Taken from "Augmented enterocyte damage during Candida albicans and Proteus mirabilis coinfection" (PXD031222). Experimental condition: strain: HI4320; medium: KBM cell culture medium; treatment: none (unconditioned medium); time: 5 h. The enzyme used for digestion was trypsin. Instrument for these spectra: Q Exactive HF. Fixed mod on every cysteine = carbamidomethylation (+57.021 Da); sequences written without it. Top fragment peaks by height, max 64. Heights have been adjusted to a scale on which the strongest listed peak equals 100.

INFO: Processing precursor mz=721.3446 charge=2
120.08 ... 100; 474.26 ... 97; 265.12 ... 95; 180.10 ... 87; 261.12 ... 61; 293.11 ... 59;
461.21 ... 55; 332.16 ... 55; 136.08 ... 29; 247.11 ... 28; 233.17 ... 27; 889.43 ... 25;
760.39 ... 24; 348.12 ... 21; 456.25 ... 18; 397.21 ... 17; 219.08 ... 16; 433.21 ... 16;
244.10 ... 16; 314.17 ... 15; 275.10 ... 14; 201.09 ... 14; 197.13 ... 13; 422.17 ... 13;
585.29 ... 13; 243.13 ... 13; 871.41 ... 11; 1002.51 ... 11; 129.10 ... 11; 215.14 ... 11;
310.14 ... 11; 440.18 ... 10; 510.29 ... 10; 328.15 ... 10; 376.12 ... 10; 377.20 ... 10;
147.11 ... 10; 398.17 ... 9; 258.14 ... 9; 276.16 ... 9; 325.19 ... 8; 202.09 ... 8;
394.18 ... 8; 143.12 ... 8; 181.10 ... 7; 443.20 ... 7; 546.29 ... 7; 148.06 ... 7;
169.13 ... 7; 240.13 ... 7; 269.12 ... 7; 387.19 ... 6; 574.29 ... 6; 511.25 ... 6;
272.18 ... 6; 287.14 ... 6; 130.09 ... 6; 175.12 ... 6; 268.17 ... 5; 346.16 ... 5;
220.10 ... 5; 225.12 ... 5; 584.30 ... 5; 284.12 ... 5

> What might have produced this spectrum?
EYFIEGTQPTEK (firm)

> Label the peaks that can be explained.
mz,ion
120.08,immonium F
129.10,y1-H2O+
130.09,y1-NH3+
136.08,immonium Y
147.11,y1+
215.14,int IE-CO
225.12,int IE-H2O
243.13,int IE
258.14,y2-H2O+
265.12,a2+
269.12,int GTQ-H2O
275.10,b2-H2O+
276.16,y2+
287.14,int GTQ
293.11,b2+
310.14,int PTE-H2O
328.15,int PTE
377.20,y3+
422.17,b3-H2O+
440.18,b3+
456.25,y4-H2O+
474.26,y4+
584.30,y5-H2O+
585.29,y5-NH3+
760.39,y7+
889.43,y8+
1002.51,y9+

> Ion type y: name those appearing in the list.
y1, y2, y3, y4, y7, y8 and y9.

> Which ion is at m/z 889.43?
Peak m/z 889.43 -> y8+: the last 8 residues (EGTQPTEK), charge 1+.